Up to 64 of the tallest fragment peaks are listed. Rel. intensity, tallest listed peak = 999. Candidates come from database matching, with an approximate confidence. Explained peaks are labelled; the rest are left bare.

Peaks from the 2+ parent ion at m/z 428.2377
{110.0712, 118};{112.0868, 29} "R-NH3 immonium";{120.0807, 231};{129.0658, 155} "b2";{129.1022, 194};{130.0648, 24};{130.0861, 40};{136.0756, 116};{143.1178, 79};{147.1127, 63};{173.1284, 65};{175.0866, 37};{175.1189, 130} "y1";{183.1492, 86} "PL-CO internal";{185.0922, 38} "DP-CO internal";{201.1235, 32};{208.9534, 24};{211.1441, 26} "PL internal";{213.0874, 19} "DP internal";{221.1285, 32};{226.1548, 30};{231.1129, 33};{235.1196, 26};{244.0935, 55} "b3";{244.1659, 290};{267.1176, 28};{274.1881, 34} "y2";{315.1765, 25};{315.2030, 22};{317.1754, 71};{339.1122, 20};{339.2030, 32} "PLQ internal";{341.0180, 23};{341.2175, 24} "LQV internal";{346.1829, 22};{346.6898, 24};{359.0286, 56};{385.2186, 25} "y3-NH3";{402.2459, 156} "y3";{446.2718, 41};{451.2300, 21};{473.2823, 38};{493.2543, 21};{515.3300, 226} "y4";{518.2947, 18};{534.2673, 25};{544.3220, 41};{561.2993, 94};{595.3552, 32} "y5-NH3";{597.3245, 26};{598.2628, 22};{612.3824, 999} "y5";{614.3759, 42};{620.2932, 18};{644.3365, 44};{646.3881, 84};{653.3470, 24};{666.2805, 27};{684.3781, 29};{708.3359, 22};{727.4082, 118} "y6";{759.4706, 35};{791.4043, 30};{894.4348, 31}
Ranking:
1. GADPLQVR, secure, 99%
Chemical formula: C36H62N12O12
Calculated monoisotopic mass: 854.4610 Da
Intensity explained: 47%
Cleavages seen: 6 of 7
Termini: one end was not made by the enzyme

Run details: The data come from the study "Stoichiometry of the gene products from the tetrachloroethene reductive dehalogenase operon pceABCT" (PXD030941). Cell-free extracts and soluble and membrane fractions from cultures grown on H2 with tetrachloroethene were analysed by discovery shotgun proteomics. These runs guided peptide selection for a targeted, heavy-peptide quantification. The protease used was trypsin. The mass spectrometer used for acquisition was Orbitrap Exploris 480.